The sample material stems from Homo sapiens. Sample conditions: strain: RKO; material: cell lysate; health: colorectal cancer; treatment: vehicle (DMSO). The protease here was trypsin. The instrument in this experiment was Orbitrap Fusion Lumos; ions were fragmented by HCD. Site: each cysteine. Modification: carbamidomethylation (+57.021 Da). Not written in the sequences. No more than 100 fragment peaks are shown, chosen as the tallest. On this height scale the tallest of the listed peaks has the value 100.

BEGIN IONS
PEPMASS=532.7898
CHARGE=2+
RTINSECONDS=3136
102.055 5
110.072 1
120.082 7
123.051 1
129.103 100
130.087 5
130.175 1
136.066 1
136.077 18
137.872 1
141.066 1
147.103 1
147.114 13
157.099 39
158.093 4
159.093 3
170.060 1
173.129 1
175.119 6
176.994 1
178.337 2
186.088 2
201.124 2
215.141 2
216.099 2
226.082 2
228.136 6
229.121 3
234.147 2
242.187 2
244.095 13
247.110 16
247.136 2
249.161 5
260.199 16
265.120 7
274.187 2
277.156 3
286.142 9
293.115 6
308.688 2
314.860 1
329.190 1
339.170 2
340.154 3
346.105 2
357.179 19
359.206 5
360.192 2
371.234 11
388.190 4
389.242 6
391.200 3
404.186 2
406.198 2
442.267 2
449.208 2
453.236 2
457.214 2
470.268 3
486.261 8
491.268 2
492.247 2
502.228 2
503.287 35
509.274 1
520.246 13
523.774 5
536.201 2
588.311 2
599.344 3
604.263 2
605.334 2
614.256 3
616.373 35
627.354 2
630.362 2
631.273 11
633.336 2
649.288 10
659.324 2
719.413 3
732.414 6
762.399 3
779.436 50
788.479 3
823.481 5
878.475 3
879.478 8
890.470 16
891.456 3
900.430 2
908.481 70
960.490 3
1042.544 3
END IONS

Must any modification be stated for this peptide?
Yes. Modification entry: deamidation on Q3.

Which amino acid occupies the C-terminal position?
Lysine (K)

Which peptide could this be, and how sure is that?
1) GVQ[+0.9840]YLNEIK (confidence 99%)

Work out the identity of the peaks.
102.06 -> imm(E), 129.10 -> a2, 130.09 -> y1-NH3, 136.08 -> imm(Y), 147.11 -> y1, 157.10 -> b2, 201.12 -> int VQ[+0.9840]-CO, 216.10 -> int NE-CO, 226.08 -> int NE-H2O, 228.14 -> int LN, 229.12 -> int VQ[+0.9840], 242.19 -> y2-H2O, 244.10 -> int NE, 249.16 -> int YL-CO, 260.20 -> y2, 265.12 -> int Q[+0.9840]Y-CO, 277.16 -> int YL, 286.14 -> b3, 293.12 -> int Q[+0.9840]Y, 308.69 -> y5++, 339.17 -> int LNE-H2O, 357.18 -> int LNE, 371.23 -> y3-H2O, 389.24 -> y3, 391.20 -> int YLN, 406.20 -> int Q[+0.9840]YL, 449.21 -> b4, 470.27 -> int LNEI, 486.26 -> y4-NH3, 503.29 -> y4, 520.25 -> int Q[+0.9840]YLN, 599.34 -> y5-NH3, 616.37 -> y5, 779.44 -> y6, 890.47 -> y7-H2O, 891.46 -> y7-NH3, 908.48 -> y7

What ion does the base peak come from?
m/z 129.103 is identified as a2, representing the first 2 residues (GV), charge 1+, minus CO.

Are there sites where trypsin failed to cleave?
No missed sites.

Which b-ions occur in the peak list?
b2, b3 and b4.